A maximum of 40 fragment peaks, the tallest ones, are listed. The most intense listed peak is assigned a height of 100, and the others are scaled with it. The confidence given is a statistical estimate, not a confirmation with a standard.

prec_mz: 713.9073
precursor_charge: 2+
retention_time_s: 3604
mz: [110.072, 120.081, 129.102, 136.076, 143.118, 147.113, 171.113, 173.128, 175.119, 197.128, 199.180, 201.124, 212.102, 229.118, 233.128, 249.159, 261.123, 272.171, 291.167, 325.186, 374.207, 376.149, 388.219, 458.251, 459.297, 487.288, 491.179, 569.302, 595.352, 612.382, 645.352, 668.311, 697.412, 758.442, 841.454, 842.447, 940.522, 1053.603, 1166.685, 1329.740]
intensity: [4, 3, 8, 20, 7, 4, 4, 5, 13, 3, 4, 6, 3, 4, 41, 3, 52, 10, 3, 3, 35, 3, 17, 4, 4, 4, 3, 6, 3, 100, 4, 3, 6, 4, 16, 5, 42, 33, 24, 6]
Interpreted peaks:
175.119: y1 +R
612.382: y5
841.454: y7 +ND
940.522: y8 +V
1053.603: y9 +I
1166.685: y10 +L
1329.740: y11 +Y
261.123: b2 +PY
374.207: b3 +L
487.288: b4 +I
595.352: y5-NH3
233.128: a2
459.297: a4
212.102: internal-PN
325.186: internal-PNL
136.076: imm(Y)
Proposed peptide: PYLIVNDPNLIR, probability 0.99
Chemical formula: C66H107N17O18 | Theoretical neutral mass: 1425.7980 Da | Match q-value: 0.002 | Source protein: Cytochrome P450 6k1 (552418, A0A7M7R984) | Protein's organism: Apis mellifera | Neutral mass: 1425.800 Da | Stretches of unproven order: N6-D7, P8-I11

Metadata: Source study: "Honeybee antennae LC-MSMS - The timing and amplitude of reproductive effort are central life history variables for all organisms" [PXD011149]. This sample is of Apis mellifera origin. Proteins were proteolysed with trypsin. The instrument was Q Exactive.